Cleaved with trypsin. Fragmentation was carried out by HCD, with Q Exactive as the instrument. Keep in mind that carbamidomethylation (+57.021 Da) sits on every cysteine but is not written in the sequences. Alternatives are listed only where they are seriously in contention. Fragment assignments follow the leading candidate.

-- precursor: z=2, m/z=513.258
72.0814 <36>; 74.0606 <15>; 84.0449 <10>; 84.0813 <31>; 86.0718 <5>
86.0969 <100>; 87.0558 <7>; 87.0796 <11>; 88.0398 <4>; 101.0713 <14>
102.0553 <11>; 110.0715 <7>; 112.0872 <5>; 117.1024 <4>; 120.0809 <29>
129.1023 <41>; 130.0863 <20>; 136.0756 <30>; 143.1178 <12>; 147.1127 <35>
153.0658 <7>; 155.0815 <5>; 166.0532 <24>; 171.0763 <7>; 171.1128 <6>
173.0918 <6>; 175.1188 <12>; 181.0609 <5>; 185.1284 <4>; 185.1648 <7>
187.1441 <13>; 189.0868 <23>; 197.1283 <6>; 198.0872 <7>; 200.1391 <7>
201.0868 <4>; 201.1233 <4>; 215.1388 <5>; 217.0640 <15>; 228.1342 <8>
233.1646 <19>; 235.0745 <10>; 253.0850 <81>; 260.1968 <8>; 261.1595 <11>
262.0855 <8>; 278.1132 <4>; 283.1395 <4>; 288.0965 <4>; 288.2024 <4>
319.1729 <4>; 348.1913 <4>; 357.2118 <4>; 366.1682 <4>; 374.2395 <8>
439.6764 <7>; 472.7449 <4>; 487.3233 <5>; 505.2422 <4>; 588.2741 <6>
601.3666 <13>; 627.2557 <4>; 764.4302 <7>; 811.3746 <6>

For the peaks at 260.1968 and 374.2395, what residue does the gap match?
Measured gap 114.0427 versus residue mass 114.0429: a match to asparagine (N).

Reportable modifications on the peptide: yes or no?
Yes. Modification entry: oxidation on M1.

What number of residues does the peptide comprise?
Residue count: 8.

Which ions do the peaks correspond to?
147.11 = y1; 260.20 = y2; 374.24 = y3; 487.32 = y4; 601.37 = y5; 764.43 = y6; 262.09 = b2; 129.10 = y1-H2O; 130.09 = y1-NH3; 357.21 = y3-NH3; 198.09 = b2-CH4SO; 588.27 = b5-CH4SO; 505.24 = internal-NYNL; 84.08 = immonium K-NH3; 86.10 = immonium L/I; 87.06 = immonium N; 136.08 = immonium Y

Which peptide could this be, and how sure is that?
1. M(+15.99)NYNLNLK	near certain

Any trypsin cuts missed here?
Missed cleavages: none.

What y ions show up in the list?
y1, y2, y3, y4, y5 and y6.

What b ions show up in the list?
b2.